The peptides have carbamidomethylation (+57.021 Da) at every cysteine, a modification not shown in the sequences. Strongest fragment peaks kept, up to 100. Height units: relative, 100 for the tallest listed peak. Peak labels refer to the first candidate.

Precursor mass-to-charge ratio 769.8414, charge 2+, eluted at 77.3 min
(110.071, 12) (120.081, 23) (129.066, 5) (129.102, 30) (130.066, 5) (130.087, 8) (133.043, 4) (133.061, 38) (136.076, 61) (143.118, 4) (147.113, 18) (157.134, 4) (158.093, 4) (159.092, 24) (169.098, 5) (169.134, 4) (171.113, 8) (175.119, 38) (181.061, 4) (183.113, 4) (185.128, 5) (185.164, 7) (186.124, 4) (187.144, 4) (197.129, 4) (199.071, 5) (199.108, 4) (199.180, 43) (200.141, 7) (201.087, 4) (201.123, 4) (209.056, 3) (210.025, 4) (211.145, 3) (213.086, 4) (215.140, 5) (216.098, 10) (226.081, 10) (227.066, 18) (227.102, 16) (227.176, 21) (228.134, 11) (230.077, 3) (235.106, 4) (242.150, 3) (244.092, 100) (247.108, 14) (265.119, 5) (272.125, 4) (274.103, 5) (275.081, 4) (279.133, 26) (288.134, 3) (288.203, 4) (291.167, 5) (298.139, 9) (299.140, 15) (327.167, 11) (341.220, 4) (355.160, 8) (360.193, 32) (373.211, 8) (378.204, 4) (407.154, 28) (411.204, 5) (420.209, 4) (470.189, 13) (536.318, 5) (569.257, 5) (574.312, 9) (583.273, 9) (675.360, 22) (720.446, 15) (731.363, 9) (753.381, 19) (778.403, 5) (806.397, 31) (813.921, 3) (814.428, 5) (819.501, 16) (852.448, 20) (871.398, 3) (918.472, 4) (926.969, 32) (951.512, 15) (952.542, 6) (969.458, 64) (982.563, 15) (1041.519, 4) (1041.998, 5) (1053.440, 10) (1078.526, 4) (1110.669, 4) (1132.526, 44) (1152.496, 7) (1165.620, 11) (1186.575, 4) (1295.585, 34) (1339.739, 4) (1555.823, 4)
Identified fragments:
m/z 136.076: immonium Y
m/z 158.093: y1-NH3
m/z 159.092: immonium W
m/z 175.119: y1
m/z 216.098: a2
m/z 226.081: b2-H2O
m/z 227.066: b2-NH3
m/z 244.092: b2
m/z 407.154: b3
m/z 574.312: y4
m/z 675.360: y5
m/z 806.397: y6
m/z 969.458: y7
m/z 1132.526: y8
m/z 1295.585: y9
Candidate: DQYYYMTNWVR
Assignment confidence: very high, 99%
Runners-up: none found
Modified residues: none
Theoretical neutral mass: 1537.6660 Da
Share of listed intensity explained: 39%
Cleavages seen: 7 of 10
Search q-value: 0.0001
Measured neutral mass: 1537.668 Da

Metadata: The study compares short-read, long-read and hybrid metagenomic assemblies for gene and protein prediction. For one human fecal sample from a healthy volunteer, metatranscriptomic and metaproteomic data were used to check the metagenome-based protein predictions. The single metaproteomic run is searched against the predicted protein databases. Sample details: organism: human gut metagenome; material: feces; clinical group: healthy; extract: protein fraction from sequential DNA/RNA/protein extraction, in-gel tryptic digest. Enzymatic digestion was performed using trypsin. Spectra were acquired on Q Exactive HF.